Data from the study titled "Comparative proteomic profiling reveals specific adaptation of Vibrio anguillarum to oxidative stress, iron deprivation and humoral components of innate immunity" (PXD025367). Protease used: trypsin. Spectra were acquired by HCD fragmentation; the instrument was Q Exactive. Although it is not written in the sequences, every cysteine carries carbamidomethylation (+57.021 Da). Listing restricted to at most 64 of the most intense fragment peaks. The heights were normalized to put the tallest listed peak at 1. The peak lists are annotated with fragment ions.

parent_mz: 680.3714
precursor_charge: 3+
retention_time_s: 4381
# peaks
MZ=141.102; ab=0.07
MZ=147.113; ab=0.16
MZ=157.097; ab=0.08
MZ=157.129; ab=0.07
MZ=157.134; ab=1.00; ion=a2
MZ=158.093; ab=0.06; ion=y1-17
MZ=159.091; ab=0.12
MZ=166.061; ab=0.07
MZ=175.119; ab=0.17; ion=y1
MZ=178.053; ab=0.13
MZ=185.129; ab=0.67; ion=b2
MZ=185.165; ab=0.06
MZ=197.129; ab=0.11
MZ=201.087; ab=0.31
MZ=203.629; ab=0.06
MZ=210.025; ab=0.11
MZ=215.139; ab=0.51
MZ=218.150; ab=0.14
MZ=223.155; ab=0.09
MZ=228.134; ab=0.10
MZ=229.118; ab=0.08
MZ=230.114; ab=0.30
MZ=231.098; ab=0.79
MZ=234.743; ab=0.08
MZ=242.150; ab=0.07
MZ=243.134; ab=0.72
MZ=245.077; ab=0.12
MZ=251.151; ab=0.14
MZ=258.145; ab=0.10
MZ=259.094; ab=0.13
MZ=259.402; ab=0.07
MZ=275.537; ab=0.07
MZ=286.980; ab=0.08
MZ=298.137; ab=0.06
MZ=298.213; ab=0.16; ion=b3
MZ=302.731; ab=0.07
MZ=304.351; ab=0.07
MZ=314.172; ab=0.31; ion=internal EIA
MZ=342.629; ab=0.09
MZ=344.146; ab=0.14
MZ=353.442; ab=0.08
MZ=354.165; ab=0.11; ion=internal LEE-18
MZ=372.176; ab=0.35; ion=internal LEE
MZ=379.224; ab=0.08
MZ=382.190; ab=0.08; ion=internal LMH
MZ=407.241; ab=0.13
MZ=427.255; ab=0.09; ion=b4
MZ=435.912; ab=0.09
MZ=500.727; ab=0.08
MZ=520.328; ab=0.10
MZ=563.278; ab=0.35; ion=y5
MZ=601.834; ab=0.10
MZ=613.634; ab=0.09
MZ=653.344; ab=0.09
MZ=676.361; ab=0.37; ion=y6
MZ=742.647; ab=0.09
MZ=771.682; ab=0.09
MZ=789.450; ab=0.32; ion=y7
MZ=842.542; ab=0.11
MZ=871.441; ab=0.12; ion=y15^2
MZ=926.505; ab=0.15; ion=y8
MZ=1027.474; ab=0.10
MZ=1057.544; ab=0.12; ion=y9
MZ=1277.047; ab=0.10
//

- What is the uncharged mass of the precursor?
  2038.092 Da, i.e. (m/z − 1.00728) × 3.

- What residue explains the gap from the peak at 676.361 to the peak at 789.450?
  The difference is 113.089, which corresponds to leucine or isoleucine (L/I), residue mass 113.084.

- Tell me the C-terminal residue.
  Arginine, written R.

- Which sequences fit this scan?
  ALLEEIAELMHILASTER
Assignment confidence: near certain, 99%